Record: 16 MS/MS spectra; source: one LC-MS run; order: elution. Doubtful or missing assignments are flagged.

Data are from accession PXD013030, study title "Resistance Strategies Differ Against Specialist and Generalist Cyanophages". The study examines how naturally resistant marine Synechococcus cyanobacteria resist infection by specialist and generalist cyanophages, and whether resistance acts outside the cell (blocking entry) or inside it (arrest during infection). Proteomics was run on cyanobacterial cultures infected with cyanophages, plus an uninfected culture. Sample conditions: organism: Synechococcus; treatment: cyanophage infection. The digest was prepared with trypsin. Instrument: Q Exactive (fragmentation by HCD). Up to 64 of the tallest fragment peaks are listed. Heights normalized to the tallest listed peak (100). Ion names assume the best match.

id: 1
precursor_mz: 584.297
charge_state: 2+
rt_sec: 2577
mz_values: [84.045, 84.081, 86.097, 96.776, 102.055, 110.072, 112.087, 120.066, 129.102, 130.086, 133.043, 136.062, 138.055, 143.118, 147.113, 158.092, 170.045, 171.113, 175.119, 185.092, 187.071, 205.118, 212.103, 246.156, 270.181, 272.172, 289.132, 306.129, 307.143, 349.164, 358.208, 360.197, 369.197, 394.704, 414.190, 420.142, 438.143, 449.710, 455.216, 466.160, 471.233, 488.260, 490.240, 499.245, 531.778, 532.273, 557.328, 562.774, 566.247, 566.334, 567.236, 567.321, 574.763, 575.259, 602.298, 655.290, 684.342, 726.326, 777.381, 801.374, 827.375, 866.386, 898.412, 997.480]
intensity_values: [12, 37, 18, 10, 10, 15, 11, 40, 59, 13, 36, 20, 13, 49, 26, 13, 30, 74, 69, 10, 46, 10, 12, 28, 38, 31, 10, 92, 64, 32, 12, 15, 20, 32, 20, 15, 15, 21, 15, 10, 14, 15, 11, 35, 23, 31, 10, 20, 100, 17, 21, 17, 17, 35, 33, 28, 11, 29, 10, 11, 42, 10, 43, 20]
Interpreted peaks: y1 = 175.119, y2 = 369.197, y5 = 655.290, y6 = 726.326, y7 = 827.375, y7++ = 414.190, y8 = 898.412, y8++ = 449.710, y9 = 997.480, y9++ = 499.245, b2 = 171.113, b3 = 270.181, y1-NH3 = 158.092, y9-H2O++ = 490.240, a2 = 143.118, imm. H = 110.072, imm. R-NH3 = 112.087
Candidate sequences:
1. AVVATAGNDH(+57.02)R - 75%
2. anything else - 25%

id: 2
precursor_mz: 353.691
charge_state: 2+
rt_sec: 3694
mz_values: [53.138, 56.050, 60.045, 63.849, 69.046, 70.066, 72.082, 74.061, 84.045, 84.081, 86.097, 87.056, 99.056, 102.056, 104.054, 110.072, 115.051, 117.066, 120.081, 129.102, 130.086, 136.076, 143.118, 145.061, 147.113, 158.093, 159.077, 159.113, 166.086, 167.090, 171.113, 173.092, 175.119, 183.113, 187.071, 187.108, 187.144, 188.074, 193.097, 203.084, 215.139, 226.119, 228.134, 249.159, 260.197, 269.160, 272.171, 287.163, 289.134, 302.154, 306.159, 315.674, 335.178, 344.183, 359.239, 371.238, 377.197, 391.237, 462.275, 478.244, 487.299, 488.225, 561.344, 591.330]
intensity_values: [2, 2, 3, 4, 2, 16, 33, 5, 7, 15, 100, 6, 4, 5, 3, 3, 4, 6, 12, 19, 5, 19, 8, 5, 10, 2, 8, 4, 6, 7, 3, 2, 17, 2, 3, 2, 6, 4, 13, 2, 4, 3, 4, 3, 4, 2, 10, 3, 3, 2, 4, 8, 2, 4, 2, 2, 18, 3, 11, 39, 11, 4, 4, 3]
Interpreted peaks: y1 = 175.119, y2 = 306.159, y3 = 377.197, y4 = 478.244, y5 = 591.330, b2 = 115.051, b3 = 228.134, y1-NH3 = 158.093, y2-NH3 = 289.134, y5-H2O++ = 287.163, y6-H2O++ = 315.674, a2 = 87.056, prec-H2O++ = 344.183, internal-GL-CO = 143.118, internal-GL = 171.113, internal-TA = 173.092, internal-LT-CO = 187.144, internal-AM = 203.084, internal-LT = 215.139, imm. T = 74.061, imm. L/I = 86.097, imm. M = 104.054
Candidate sequences:
1. GGLTAMR picked at isotope +1 - 98%
Calculated mass: 704.3639 Da

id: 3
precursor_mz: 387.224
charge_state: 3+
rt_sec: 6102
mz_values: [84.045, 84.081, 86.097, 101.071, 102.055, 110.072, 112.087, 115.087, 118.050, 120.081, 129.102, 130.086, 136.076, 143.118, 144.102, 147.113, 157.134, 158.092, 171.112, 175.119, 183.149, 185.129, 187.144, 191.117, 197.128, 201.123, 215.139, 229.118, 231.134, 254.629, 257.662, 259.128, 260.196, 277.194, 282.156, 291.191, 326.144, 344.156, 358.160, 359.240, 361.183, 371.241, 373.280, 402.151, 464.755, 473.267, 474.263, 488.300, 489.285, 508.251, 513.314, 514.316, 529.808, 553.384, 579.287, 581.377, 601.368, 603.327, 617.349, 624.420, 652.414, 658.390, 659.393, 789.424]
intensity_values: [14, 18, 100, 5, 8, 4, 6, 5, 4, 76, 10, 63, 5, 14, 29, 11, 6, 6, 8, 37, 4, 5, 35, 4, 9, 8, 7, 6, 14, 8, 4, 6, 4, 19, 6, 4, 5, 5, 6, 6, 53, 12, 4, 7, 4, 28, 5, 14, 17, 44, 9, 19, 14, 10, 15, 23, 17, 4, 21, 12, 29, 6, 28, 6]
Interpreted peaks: y1 = 175.119, y3 = 361.183, y4 = 508.251, y4++ = 254.629, y5 = 579.287, y7 = 789.424, b3 = 371.241, b5 = 581.377, b5++ = 291.191, b6 = 652.414, y1-NH3 = 158.092, y3-NH3 = 344.156, a5 = 553.384, a6 = 624.420, internal-LA-CO = 157.134, internal-LA = 185.129, internal-VP = 197.128, internal-TV = 201.123, imm. L/I = 86.097, imm. R-NH3 = 112.087, imm. F = 120.081
Candidate sequences:
1. R(+14.02)TVPLAFADR - 85%
2. anything else - 15%
Calculated mass: 1158.6509 Da

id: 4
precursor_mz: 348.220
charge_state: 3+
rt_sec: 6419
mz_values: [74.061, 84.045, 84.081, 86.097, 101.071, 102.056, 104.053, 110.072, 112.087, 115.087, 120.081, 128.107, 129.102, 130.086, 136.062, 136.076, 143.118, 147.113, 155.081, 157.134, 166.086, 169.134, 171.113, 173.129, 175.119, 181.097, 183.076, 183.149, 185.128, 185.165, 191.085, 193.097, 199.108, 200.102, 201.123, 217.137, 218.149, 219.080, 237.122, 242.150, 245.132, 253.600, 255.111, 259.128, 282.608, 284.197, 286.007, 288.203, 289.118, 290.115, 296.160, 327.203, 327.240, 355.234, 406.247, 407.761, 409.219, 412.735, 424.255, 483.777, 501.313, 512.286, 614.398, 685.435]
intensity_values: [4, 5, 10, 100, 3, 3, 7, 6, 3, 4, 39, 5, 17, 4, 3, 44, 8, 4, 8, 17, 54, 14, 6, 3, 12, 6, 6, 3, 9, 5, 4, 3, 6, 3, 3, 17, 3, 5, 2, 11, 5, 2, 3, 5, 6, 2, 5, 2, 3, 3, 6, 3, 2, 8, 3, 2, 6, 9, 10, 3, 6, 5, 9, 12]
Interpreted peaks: y1 = 147.113, y1++ = 74.061, y4 = 501.313, y5 = 614.398, y6 = 685.435, b2 = 245.132, y1-H2O = 129.102, y1-NH3 = 130.086, a2 = 217.137, imm. K-NH3 = 84.081, imm. L/I = 86.097, imm. M = 104.053, imm. R-NH3 = 112.087
Candidate sequences:
1. LMLALTRPK - 60%
2. anything else - 40%

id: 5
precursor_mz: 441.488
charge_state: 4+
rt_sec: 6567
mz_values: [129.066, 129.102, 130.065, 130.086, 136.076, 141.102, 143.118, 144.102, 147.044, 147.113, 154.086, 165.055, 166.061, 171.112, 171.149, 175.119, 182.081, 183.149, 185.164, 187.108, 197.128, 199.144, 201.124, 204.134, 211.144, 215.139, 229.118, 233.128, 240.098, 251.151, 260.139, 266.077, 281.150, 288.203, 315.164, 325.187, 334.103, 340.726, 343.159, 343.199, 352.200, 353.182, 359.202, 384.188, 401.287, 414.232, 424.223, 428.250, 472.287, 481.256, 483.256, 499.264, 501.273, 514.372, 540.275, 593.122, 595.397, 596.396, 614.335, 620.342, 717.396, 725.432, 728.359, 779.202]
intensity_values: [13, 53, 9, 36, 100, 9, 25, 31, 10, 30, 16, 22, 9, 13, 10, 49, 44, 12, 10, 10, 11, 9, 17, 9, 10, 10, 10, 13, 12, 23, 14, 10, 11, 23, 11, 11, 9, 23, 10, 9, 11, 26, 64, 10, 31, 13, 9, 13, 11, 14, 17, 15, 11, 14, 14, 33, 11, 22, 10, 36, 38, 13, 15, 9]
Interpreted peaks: y1 = 147.113, y9++ = 540.275, b2 = 251.151, b3 = 352.200, b4 = 499.264, y1-H2O = 129.102, y1-NH3 = 130.086, b4-H2O = 481.256
Candidate sequences:
1. IHTFIATSDIHLEHK picked at isotope +1 - 15%
2. IHTFLATSDIHLEHK picked at isotope +1 - 15%
3. anything else - 70%
The sequence fits with Ile and with Leu.

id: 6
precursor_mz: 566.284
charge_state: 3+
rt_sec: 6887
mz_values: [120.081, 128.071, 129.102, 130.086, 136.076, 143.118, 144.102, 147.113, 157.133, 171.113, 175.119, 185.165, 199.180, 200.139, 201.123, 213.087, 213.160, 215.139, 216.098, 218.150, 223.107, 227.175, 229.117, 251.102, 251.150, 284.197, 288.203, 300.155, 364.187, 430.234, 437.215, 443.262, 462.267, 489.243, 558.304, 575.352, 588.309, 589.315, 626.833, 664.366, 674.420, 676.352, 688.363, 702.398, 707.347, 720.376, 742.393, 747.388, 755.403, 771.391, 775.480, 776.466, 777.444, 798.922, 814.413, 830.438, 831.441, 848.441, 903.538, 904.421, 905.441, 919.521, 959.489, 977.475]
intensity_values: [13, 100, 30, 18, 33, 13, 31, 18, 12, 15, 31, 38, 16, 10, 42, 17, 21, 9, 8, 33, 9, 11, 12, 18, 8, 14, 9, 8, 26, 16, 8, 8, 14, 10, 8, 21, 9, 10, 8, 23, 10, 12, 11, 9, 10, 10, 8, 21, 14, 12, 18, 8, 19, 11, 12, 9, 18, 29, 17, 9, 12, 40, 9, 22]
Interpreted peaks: y1 = 147.113, y2 = 218.150, y4 = 430.234, y8 = 977.475, y8++ = 489.243, y12++ = 707.347, b6 = 720.376, y1-H2O = 129.102, y1-NH3 = 130.086, y2-H2O = 200.139, y2-NH3 = 201.123, imm. Y = 136.076
Candidate sequences:
1. PK(+58.01)ADIHPTWYPDAK - 35%
2. anything else - 65%

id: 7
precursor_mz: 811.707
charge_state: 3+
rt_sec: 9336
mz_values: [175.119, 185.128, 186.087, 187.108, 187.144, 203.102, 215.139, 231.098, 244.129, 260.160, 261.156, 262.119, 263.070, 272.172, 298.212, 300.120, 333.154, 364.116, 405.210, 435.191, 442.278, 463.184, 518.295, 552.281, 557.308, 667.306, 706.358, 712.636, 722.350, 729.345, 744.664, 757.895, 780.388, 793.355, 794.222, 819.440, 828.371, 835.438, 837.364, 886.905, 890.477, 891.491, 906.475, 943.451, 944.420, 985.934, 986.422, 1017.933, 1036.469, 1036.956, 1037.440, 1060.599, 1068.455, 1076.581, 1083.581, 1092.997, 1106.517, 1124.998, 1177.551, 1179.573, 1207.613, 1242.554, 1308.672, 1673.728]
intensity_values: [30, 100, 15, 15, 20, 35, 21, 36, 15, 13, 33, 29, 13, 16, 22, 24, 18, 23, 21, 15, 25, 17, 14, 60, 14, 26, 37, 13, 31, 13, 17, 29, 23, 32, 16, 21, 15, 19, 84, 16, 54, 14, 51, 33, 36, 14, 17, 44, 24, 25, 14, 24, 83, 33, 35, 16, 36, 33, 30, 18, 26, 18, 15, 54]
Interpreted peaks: y1 = 175.119, y12 = 1673.728, y12++ = 837.364, y13++ = 886.905, y14++ = 944.420, y15++ = 1017.933, y16++ = 1068.455, y17++ = 1124.998, b2 = 185.128, b3 = 298.212, y12-H2O++ = 828.371, y15-CH4SO++ = 985.934, y17-CH4SO++ = 1092.997, internal-TM(+15.99)D = 364.116, internal-TM(+15.99)DV = 463.184
Candidate sequences:
1. ALLTM(+15.99)DVW(+15.99)EHAYYLDYQNR - 25%
2. ALLTM(+15.99)DVWEH(+15.99)AYYLDYQNR - 15%
3. anything else - 60%
The fragments leave the site open.

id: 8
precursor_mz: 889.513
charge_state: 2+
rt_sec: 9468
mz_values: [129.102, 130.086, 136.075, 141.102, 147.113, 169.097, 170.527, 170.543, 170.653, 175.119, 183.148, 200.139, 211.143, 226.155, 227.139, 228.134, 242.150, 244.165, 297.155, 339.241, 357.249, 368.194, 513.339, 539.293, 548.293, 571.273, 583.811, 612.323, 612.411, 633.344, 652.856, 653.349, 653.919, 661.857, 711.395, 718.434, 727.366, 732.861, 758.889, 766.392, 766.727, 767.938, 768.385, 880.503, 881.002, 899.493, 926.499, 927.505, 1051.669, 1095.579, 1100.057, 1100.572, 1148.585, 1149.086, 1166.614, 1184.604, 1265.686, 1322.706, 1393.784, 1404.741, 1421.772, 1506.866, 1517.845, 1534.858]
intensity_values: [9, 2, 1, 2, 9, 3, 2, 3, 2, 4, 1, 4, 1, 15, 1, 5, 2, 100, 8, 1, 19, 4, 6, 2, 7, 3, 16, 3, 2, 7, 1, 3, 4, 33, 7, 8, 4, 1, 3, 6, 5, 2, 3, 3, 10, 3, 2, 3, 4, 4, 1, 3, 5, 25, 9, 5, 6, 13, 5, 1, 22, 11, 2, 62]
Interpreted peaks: no ion series assigned
Candidate sequences: unknown

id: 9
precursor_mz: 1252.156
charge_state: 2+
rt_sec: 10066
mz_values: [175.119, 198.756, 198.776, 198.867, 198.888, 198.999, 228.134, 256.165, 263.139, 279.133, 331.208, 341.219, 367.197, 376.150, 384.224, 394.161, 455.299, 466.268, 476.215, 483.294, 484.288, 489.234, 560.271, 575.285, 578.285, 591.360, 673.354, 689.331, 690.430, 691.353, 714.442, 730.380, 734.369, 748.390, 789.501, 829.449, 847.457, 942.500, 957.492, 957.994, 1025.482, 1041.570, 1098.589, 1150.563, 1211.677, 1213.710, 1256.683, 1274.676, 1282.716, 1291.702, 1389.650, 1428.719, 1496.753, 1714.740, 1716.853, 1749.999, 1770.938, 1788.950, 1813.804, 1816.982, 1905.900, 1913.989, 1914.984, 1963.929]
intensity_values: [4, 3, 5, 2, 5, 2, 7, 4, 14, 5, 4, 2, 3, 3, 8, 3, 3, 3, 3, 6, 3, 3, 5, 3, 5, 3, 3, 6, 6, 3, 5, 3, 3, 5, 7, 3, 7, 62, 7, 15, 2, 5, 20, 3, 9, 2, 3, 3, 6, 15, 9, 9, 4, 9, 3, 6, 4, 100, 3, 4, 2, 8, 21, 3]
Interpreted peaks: y1 = 175.119, y3 = 331.208, y10 = 942.500, y11 = 1041.570, y12 = 1098.589, y13 = 1211.677, y14 = 1282.716, y18 = 1788.950, y18-H2O = 1770.938, internal-ALGV = 341.219, internal-ETY-H2O = 376.150, internal-ETY = 394.161
Candidate sequences:
1. C(+57.02)LN(+0.98)GLRETYLALGVPGASVAEGVR - 75%
2. C(+57.02)LNGLRETYLALGVPGASVAEGVR picked at isotope +1 - 15%
A deamidated peptide is hard to tell from a heavier isotope of the unmodified one.

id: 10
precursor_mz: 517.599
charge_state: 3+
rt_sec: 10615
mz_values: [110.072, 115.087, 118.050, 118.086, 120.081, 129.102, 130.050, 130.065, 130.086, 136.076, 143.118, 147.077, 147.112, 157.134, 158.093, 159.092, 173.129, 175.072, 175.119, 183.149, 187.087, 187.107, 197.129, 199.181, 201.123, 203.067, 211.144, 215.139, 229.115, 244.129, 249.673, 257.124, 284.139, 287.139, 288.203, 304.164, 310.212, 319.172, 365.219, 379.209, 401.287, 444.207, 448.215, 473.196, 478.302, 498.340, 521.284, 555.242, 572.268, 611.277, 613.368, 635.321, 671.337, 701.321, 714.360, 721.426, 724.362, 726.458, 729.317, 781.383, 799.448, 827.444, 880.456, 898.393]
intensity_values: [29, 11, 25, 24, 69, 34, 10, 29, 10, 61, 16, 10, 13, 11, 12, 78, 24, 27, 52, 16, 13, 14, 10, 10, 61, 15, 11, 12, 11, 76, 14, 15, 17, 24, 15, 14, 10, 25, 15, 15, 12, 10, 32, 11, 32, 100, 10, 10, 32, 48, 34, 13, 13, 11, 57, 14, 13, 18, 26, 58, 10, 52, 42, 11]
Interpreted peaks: no ion series assigned
Candidate sequences: unidentified

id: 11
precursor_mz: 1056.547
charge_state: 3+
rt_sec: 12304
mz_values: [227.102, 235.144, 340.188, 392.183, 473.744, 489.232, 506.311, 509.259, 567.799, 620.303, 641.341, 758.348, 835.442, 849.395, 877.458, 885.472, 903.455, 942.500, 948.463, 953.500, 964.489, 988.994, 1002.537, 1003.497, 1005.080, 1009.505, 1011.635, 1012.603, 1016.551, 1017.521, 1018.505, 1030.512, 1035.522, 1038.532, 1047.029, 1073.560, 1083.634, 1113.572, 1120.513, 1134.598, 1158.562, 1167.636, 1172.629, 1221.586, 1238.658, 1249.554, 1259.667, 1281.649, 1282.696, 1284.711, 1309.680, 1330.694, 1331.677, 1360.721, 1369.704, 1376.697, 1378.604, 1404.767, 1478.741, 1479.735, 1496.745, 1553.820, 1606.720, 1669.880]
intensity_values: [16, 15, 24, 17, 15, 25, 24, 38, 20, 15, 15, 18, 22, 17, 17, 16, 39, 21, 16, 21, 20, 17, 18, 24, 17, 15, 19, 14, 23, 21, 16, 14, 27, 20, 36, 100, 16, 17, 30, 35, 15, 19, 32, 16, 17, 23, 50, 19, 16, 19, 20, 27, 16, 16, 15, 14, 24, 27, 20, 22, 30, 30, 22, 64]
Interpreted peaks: y13 = 1331.677, b8 = 877.458, b9 = 964.489, b10 = 1035.522, b11 = 1134.598, b11++ = 567.799, b12 = 1281.649, b12++ = 641.341, b14 = 1496.745, y9-NH3 = 1030.512, b9-H2O++ = 473.744, b10-H2O = 1017.521, b10-NH3 = 1018.505, b10-H2O++ = 509.259, b14-H2O = 1478.741, b14-NH3 = 1479.735, internal-PEL = 340.188
Candidate sequences:
1. QVNHDLVASAVFSQPELAGVGLSEETAIER picked at isotope +1 - 50%
2. anything else - 50%

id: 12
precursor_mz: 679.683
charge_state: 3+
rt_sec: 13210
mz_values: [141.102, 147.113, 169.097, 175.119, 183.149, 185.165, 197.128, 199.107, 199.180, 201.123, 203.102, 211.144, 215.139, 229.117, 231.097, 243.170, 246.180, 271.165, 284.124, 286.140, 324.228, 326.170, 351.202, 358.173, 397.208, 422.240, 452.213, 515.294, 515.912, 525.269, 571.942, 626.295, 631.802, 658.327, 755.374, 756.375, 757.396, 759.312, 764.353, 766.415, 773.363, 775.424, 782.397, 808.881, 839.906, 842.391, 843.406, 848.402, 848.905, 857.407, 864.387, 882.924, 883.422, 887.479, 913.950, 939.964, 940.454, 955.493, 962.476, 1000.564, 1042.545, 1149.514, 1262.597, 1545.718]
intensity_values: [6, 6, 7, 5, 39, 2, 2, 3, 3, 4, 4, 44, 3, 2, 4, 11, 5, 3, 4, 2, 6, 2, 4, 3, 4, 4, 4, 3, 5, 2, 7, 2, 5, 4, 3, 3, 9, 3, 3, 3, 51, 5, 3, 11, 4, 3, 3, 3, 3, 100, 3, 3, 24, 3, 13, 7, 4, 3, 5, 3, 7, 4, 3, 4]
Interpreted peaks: y1 = 147.113, y3 = 351.202, y4 = 422.240, y7 = 755.374, y9 = 955.493, y11 = 1149.514, y12 = 1262.597, y12++ = 631.802, y15 = 1545.718, y15++ = 773.363, y16++ = 808.881, y17++ = 857.407, y17+++ = 571.942, y18++ = 913.950, y19++ = 962.476, b2 = 211.144, b3 = 324.228, y15-H2O++ = 764.353, y17-H2O++ = 848.402, a2 = 183.149, internal-PA-CO = 141.102, internal-PA = 169.097, internal-LS = 201.123, internal-DL = 229.117, internal-PAD = 284.124, internal-DLG = 286.140, internal-PADL = 397.208, internal-PAPAD = 452.213, y17-H2O++ iso1 = 848.905
Candidate sequences:
1. IPIPAPADLGDLSGFEAGFK + a sodium ion in place of a proton (+21.982 Da) (site open) - 90%

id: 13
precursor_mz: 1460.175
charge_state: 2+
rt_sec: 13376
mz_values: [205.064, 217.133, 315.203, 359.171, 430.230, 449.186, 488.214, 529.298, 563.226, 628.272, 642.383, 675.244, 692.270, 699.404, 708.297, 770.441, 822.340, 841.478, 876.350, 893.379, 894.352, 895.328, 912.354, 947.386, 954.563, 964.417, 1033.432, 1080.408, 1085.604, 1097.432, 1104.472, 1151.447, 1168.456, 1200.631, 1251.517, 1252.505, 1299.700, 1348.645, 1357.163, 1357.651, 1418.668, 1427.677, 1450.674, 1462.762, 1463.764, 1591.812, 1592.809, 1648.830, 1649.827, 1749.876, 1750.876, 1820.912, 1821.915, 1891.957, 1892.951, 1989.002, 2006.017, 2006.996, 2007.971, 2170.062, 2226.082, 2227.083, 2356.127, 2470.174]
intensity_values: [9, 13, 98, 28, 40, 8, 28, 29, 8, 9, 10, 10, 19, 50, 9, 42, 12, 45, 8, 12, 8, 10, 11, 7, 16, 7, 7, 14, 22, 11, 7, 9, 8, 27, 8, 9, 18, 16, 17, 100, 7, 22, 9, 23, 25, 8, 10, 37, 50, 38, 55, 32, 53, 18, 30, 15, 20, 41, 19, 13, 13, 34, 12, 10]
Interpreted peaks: y3 = 315.203, y4 = 430.230, y5 = 529.298, y6 = 642.383, y7 = 699.404, y8 = 770.441, y9 = 841.478, y10 = 954.563, b12-NH3 = 1251.517, prec-CH4SO++ = 1427.677, prec-H2O++ = 1450.674
Candidate sequences:
1. AKSFNEGYNAAN(+0.98)GDYVDM(+15.99)LAAGIVDPAK picked at isotope +1 - 45%
2. AKSFN(+0.98)EGYNAANGDYVDM(+15.99)LAAGIVDPAK picked at isotope +1 - 20%
3. AKSFNEGYN(+0.98)AANGDYVDM(+15.99)LAAGIVDPAK picked at isotope +1 - 20%

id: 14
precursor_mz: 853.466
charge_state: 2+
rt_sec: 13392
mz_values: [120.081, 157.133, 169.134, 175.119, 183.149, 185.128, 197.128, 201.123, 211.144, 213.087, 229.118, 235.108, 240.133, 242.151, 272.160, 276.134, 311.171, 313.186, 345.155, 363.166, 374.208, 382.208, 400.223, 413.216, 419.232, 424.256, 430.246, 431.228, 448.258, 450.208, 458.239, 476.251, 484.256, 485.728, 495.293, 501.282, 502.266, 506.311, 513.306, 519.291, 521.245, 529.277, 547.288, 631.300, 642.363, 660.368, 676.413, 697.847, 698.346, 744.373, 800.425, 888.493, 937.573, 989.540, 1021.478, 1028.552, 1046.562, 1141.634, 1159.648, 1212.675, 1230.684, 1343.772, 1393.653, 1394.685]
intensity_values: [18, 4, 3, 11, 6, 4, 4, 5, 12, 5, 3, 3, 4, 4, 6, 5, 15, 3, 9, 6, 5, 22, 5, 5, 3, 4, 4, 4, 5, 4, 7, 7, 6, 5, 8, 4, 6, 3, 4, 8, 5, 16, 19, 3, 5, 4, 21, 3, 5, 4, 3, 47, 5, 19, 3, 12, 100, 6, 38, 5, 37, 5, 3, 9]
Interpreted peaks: y4 = 506.311, y6 = 676.413, y8 = 888.493, y9 = 989.540, y10 = 1046.562, y11 = 1159.648, y12 = 1230.684, y13 = 1343.772, b3 = 276.134, b4 = 363.166, b5 = 476.251, b6 = 547.288, b7 = 660.368, y10-H2O = 1028.552, y11-H2O = 1141.634, y12-H2O = 1212.675, b4-H2O = 345.155, b5-H2O = 458.239, b6-H2O = 529.277, b7-H2O = 642.363, b9-H2O = 800.425, a5 = 448.258, a6 = 519.291, internal-LA-CO = 157.133, internal-LA = 185.128, internal-SL = 201.123, internal-PD = 213.087, internal-FS = 235.108, internal-AIG = 242.151, internal-SLA = 272.160, internal-AFSL = 419.232, imm. F = 120.081
Candidate sequences:
1. GAFSLAIGTPDGLFAVR(+14.02) - 30%
2. anything else - 70%

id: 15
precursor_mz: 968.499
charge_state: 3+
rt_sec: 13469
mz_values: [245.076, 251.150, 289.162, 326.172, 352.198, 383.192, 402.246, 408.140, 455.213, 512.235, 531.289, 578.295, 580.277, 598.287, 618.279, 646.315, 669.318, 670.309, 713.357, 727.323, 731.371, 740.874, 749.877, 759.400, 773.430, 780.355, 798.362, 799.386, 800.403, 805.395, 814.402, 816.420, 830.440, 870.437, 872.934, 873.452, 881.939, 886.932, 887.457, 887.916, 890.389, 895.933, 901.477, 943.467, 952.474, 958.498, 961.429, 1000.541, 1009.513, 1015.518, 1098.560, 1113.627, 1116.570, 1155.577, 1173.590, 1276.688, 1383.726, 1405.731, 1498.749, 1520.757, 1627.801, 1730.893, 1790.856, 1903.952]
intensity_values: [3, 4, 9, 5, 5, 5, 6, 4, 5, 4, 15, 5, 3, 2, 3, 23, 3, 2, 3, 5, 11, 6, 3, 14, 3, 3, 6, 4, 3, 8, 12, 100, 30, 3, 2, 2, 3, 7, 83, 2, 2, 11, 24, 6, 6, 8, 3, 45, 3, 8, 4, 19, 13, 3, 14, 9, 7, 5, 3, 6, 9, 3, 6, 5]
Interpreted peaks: no ion series assigned
Candidate sequences: unassigned

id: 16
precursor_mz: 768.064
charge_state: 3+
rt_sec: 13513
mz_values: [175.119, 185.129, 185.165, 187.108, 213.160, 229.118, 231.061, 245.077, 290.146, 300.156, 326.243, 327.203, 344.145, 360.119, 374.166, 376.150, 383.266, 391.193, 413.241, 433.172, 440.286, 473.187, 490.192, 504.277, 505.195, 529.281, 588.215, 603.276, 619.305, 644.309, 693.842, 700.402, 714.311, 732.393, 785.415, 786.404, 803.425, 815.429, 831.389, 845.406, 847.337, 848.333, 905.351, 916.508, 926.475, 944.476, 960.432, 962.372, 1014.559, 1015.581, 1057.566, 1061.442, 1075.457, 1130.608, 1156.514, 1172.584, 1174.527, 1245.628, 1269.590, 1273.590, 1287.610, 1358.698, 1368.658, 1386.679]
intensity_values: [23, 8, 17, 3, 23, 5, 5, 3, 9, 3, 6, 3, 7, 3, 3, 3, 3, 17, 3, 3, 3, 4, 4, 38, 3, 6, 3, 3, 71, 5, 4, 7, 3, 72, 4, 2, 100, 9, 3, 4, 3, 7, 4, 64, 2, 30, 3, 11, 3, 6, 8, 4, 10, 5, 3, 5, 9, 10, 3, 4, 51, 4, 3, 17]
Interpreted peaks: no ion series assigned
Candidate sequences: none found